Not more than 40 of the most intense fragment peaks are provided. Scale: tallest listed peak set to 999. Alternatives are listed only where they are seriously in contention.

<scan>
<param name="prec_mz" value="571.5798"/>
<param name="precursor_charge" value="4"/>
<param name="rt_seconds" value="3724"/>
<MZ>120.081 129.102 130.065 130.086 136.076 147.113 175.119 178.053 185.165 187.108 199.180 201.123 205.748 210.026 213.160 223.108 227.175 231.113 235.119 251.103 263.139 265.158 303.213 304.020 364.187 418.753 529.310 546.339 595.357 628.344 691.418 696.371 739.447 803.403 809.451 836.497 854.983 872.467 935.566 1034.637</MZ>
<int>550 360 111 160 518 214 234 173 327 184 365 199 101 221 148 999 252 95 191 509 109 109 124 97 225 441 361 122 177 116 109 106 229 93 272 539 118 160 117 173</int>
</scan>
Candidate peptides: {"SYLLVYYPHIVVPPLPEKR": "near certain"}
Backbone bonds with an ion: 10 of 18
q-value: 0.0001
Protein match: Sorting nexin-4 (SNX4, O95219)
Location: 115-133
Organism: Homo sapiens
Precursor neutral mass: 2282.290 Da
Marked peaks:
mz,ion
175.12,y1
303.21,y2
529.31,y4
265.16,y4^2
739.45,y6
836.50,y7
418.75,y7^2
935.57,y8
1034.64,y9
691.42,y12^2
251.10,b2
364.19,b3
223.11,a2
185.17,internal LV-CO
199.18,internal LL-CO
213.16,internal LV
227.18,internal LL
235.12,internal PH
263.14,internal VY
546.34,internal PHIVV
136.08,imm. Y

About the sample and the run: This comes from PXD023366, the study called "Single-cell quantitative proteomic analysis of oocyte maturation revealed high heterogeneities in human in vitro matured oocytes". This sample is of Homo sapiens origin. Experimental condition: material: oocyte (single cell); time: germinal vesicle stage; treatment: none (immature). Proteins were subjected to digestion with trypsin. The instrument in this experiment was Q Exactive HF; ions were fragmented by HCD.